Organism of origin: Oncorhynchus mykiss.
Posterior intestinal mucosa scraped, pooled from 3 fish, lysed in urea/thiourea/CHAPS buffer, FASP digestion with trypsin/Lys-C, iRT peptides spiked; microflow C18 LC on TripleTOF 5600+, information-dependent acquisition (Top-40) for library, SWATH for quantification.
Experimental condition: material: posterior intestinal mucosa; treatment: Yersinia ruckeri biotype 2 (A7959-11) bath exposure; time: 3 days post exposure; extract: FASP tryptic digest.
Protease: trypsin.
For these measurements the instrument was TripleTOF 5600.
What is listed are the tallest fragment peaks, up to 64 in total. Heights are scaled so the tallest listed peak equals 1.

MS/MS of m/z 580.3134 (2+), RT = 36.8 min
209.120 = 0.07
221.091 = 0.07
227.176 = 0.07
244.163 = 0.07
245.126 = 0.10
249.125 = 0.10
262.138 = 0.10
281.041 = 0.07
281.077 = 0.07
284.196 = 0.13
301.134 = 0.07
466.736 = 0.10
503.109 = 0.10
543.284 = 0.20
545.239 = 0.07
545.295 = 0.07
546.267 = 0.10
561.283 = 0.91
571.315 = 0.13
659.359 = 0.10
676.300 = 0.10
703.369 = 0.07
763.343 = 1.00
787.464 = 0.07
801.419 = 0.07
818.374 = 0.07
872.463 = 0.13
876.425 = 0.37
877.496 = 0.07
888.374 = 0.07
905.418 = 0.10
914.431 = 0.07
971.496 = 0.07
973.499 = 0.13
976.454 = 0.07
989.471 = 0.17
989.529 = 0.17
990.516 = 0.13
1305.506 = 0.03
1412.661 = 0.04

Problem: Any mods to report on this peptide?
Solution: No, nothing to report.

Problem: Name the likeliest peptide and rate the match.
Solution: AVLISDPTTDK
Confidence: 0.99

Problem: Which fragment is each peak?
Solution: int(LI) 227.176, y(2) 262.138, b(3) 284.196, y(5) 561.283, y(7) 763.343, y(8) 876.425, y(9)-H2O 971.496

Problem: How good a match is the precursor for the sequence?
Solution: Expected m/z 580.3139; deviation -0.8 ppm.

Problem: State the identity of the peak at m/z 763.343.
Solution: The ion observed at m/z 763.343 is y(7). It represents the last 7 residues (SDPTTDK), charge 1+.

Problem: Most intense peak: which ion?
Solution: The signal at m/z 763.343 corresponds to y(7), namely the last 7 residues (SDPTTDK), charge 1+.